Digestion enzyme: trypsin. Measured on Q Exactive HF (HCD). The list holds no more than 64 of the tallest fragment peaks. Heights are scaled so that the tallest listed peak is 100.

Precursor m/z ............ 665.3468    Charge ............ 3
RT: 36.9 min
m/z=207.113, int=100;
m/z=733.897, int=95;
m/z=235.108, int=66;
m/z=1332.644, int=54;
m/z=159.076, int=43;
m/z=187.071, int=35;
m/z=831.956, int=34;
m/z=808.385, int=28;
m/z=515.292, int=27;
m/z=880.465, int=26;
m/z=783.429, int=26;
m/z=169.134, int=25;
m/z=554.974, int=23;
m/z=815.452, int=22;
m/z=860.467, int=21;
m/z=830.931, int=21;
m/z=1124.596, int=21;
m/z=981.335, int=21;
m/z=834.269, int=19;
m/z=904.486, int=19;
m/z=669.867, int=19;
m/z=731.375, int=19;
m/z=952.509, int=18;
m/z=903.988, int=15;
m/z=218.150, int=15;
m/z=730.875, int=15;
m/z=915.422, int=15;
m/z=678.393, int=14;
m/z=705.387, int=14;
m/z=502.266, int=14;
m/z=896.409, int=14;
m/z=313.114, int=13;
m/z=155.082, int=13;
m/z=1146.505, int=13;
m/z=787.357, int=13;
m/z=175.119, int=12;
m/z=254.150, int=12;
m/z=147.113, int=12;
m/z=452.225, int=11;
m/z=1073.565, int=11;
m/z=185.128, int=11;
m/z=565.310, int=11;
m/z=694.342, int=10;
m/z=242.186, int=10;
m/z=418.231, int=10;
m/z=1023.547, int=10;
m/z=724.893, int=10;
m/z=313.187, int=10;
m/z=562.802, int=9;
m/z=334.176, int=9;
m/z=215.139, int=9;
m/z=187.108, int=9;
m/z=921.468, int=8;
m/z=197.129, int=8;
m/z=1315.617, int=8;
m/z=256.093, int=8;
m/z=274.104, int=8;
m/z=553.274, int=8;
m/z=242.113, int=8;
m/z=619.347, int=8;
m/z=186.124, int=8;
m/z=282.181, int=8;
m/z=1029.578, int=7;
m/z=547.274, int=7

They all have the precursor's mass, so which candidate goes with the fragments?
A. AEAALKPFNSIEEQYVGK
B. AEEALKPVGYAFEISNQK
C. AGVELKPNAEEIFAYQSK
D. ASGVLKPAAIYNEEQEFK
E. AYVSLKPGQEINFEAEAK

The answer is E. b and y ions matched in the spectrum: 1 for A, 1 for B, 1 for C, 2 for D and 14 for E.

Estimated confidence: very strong, 99%
Peak labels: a2+ at 207.113, b2+ at 235.108, y12+ at 1332.644, y7+ at 808.385, y16++ at 880.465, y15++ at 830.931, y13++ isotope at 731.375, y2+ at 218.150, y13++ at 730.875, y1+ at 147.113, b10+ at 1073.565, y6+ at 694.342, y4+ at 418.231, b3+ at 334.176, y8+ at 921.468, y12-NH3+ at 1315.617, y5+ at 547.274
Further peaks fit a co-eluting peptide: DASGPVGATITAHHLLYNR/3 at m/z 665.01, with y1+ at 175.119, b2+ at 187.071, b3+ at 274.104, y3+ at 452.225, y4+ at 565.310, y5+ at 678.393, y6+ at 815.452, y7+ at 952.509, y8+ at 1023.547, y9+ at 1124.596